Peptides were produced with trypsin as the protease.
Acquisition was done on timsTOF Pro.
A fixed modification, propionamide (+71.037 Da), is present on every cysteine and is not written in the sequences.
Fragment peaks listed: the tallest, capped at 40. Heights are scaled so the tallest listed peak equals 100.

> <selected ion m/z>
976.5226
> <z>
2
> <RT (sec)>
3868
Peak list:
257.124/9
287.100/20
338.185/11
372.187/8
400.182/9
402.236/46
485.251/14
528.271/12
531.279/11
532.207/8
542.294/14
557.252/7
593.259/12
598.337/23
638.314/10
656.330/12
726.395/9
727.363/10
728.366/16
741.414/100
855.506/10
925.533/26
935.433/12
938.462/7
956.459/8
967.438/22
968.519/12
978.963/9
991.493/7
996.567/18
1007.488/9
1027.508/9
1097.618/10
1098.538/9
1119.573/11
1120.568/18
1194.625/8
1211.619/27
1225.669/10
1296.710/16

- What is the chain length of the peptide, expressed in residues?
  19 residues long.

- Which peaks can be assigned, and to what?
  402.236 (y4); 531.279 (y5 +E); 741.414 (y7 +PL); 925.533 (y9 +AL); 996.567 (y10 +A); 1097.618 (y11 +T); 1225.669 (y12 +Q); 1296.710 (y13 +A); 528.271 (b5); 656.330 (b6 +Q); 727.363 (b7 +A); 956.459 (b9 +QT); 1027.508 (b10 +A); 1098.538 (b11 +A); 1211.619 (b12 +L); 638.314 (b6-H2O); 938.462 (b9-H2O); 372.187 (internal AQTA)

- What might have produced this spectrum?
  {"EVGELQAQTAALPLEPASK": "99%"}

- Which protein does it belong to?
  Spectrin beta chain, non-erythrocytic 4 (SPTBN4, Q9H254), residues 1465 to 1483.